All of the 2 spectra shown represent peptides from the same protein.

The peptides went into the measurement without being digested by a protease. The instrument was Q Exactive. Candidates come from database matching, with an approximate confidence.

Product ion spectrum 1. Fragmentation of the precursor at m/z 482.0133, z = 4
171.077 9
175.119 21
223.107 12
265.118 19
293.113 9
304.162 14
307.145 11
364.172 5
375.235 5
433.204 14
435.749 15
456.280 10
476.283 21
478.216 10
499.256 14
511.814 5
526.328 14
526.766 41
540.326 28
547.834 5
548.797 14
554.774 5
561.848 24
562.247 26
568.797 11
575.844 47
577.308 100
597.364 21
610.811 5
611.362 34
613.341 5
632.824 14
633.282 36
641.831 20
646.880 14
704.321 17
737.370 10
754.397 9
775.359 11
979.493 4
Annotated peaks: 175.119 y1 +R | 304.162 y2 +E | 433.204 y3 +E | 562.247 y4 +E | 633.282 y5 +A | 704.321 y6 +A | 775.359 y7 +A | 456.280 b9 2+ | 540.326 b11 2+ +PA | 575.844 b12 2+ +A | 611.362 b13 2+ +A | 646.880 b14 2+ +A
Interpretation: GAKRRAVATPAAAAAEEER
Estimated confidence: 0.99
Runners-up: none close

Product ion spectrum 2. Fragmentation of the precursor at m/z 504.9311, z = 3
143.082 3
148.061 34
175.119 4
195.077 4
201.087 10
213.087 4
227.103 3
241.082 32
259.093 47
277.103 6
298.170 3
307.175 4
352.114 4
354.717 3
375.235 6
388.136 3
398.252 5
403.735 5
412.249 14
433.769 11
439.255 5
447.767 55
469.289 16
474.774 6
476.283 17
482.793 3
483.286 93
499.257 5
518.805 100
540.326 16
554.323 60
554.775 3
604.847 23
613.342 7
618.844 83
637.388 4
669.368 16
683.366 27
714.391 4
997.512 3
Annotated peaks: 148.061 y1 +E | 277.103 y2 +E | 412.249 b8 2+ | 447.767 b9 2+ +A | 483.286 b10 2+ +A | 518.805 b11 2+ +A | 554.323 b12 2+ +A | 618.844 b13 2+ +E | 683.366 b14 2+ +E | 259.093 y2-H2O | 388.136 y3-H2O | 637.388 b6-H2O | 403.735 b8-NH3 2+ | 439.255 b9-NH3 2+ | 474.774 b10-NH3 2+ | 499.257 prec-NH3 3+ | 143.082 int. AA | 201.087 int. AE | 398.252 int. RAVA
Interpretation: RRAVATPAAAAAEEE
Estimated confidence: 0.99
Runners-up: none close

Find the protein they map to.
Large neutral amino acids transporter small subunit 1 (Slc7a5, Q9Z127, Mus musculus).

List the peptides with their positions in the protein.
GAKRRAVATPAAAAAEEER (5-23), RRAVATPAAAAAEEE (8-22).

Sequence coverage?
Residue count: 19 covered of 512 total (4%).